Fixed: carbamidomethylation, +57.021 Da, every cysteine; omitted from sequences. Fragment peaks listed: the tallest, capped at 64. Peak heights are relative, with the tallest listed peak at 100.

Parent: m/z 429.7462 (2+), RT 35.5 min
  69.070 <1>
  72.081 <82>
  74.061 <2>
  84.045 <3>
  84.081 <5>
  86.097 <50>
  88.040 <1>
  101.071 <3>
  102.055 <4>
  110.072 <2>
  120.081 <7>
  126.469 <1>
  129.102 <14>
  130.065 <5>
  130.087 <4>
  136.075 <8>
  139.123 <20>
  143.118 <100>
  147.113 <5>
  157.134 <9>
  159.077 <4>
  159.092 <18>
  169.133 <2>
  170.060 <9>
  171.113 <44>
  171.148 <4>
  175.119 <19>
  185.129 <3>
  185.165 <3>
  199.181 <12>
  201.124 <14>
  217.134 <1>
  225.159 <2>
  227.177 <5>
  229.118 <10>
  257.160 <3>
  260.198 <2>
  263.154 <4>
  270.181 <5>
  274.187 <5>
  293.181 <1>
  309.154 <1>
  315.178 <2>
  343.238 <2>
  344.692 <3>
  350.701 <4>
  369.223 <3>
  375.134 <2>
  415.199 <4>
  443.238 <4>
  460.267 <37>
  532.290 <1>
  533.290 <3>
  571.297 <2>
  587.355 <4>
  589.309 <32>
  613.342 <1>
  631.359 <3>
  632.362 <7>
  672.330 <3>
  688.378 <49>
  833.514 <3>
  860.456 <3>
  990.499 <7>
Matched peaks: y_1 +R = 175.119; y_2 +V = 274.187; y_3 +W = 460.267; y_4 +E = 589.309; y_5 +V = 688.378; y_5²⁺ = 344.692; b_2 +AV = 171.113; b_3 +V = 270.181; y_2-NH3 = 257.160; y_3-NH3 = 443.238; y_4-H2O = 571.297; a_2 = 143.118; internal-VE-CO = 201.124; internal-VE = 229.118; internal-VEW = 415.199; Imm-V = 72.081; Imm-E-H2O = 84.045; Imm-E = 102.055; Imm-W = 159.092
Proposed peptide: AVVEWVR
Reliability: confident
Modified residues: none
Monoisotopic mass: 857.4759 Da
Precursor mass error: +2.2 ppm
Intensity explained: 65%
Backbone bonds with an ion: 5 of 6
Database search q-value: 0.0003
Neutral mass: 857.478 Da
Stretches of unproven order: A1-V2

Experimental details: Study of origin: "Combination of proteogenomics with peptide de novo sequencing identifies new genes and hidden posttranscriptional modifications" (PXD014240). The sample was taken from Sordaria macrospora. The sample: strain: R19027 (wild type); genotype: wild type; genome: PRJNA391581; material: mycelium; time: 7 days; medium: BMM liquid medium; method: trypsin digestion, pH 8. For digestion, trypsin was used.